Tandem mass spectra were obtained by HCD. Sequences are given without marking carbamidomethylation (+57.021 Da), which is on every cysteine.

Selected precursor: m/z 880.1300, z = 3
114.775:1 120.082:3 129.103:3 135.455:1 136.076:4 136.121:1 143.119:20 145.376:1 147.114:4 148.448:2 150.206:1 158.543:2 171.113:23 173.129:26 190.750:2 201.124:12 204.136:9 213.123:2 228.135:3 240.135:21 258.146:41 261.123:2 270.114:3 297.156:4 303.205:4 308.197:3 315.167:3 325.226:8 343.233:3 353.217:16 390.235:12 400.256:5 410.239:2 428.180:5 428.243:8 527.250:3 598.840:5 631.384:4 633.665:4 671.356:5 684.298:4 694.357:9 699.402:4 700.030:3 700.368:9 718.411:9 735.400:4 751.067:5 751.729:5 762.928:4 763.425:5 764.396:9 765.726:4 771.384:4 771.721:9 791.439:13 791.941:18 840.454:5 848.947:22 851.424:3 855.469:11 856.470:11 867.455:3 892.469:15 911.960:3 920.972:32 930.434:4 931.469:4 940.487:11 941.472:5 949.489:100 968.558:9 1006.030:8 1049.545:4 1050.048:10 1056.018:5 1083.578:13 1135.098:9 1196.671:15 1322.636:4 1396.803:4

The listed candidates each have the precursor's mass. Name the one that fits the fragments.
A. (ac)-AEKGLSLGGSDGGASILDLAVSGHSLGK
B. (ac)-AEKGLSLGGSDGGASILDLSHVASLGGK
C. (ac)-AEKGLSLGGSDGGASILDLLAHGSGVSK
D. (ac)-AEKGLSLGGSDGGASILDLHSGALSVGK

D fits best.

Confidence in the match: fairly confident, 95%
Annotated peaks: 949.489 -> y21++; 258.146 -> internal EK; 920.972 -> y20++; 173.129 -> internal LS-CO; 171.113 -> internal GL; 848.947 -> y18++; 240.135 -> internal EK-H2O; 143.119 -> internal GL-CO; 791.941 -> y17++ isotope; 892.469 -> b19++; 1196.671 -> y12; 791.439 -> y17++; 1083.578 -> y11; 390.235 -> y4; 201.124 -> internal LS; 940.487 -> y21-H2O++; 856.470 -> b9 isotope; 855.469 -> b9; 1050.048 -> y23++ isotope; 718.411 -> y8; 204.136 -> y2; 968.558 -> y10; 428.243 -> y9++; 1006.030 -> y22++; 763.425 -> y16++ isotope; 840.454 -> y18-NH3++; 598.840 -> y12++; 1049.545 -> y23++; 1396.803 -> y14; 297.156 -> internal EKG-H2O; 147.114 -> y1; 631.384 -> y7; 762.928 -> y16++; 303.205 -> y3; 315.167 -> internal EKG; 911.960 -> y20-H2O++; 228.135 -> internal LGG; 129.103 -> y1-H2O